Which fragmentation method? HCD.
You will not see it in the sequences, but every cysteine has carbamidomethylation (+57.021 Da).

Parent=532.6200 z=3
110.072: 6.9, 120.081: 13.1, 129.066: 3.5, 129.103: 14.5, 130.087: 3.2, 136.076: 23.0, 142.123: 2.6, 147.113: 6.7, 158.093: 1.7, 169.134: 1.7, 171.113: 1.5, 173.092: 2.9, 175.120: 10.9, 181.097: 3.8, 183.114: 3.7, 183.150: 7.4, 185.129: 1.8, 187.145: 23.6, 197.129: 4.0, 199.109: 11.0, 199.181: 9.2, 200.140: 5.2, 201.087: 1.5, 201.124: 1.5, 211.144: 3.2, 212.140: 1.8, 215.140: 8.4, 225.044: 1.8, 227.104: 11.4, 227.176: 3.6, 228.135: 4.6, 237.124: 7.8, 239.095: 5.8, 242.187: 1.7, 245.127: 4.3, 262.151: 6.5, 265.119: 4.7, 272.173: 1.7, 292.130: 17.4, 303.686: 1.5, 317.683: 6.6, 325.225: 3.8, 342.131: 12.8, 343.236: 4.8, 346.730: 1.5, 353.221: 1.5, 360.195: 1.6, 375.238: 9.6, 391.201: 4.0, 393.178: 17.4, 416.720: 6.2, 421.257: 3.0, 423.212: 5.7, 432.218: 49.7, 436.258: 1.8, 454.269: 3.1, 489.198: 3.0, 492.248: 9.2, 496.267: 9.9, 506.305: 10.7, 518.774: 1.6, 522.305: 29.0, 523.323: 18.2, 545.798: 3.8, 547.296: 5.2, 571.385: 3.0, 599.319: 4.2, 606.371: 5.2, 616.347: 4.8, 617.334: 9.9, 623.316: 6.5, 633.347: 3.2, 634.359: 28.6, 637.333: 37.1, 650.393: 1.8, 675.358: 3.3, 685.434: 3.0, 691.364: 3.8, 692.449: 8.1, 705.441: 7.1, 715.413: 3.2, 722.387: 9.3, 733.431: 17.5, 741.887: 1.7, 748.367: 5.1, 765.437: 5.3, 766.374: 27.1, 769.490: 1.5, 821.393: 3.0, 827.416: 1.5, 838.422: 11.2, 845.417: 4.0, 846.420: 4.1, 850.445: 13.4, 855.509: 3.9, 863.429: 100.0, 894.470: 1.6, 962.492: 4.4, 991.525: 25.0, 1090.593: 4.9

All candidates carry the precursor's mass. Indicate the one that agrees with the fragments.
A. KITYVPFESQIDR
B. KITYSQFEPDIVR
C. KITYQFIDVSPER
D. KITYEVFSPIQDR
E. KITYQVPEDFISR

E = KITYQVPEDFISR. Matched fragment ions of the b and y series: 4 for A, 4 for B, 7 for C, 4 for D and 15 for E.

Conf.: 99%
Assignments: 120.081 = F immonium; 136.076 = Y immonium; 158.093 = y1-NH3; 169.134 = VP-CO internal; 175.120 = y1; 183.114 = IS-H2O internal; 187.145 = IT-CO internal; 197.129 = VP internal; 199.109 = PE-CO internal; 200.140 = QV-CO internal; 201.124 = IS internal; 215.140 = IT internal; 227.104 = PE internal; 228.135 = QV internal; 237.124 = TY-CO internal; 242.187 = b2; 245.127 = y2-NH3; 262.151 = y2; 265.119 = TY internal; 292.130 = YQ internal; 317.683 = b5(2+); 325.225 = b3-H2O; 342.131 = PED internal; 343.236 = b3; 375.238 = y3; 391.201 = YQV internal; 393.178 = TYQ internal; 423.212 = y7-H2O(2+); 432.218 = y7(2+); 489.198 = PEDF internal; 492.248 = TYQV internal; 506.305 = b4; 522.305 = y4; 616.347 = b5-H2O; 617.334 = b5-NH3; 634.359 = b5; 637.333 = y5; 715.413 = b6-H2O; 733.431 = b6; 748.367 = y6-H2O; 766.374 = y6; 845.417 = y7-H2O; 846.420 = y7-H2O 13C; 863.429 = y7; 962.492 = y8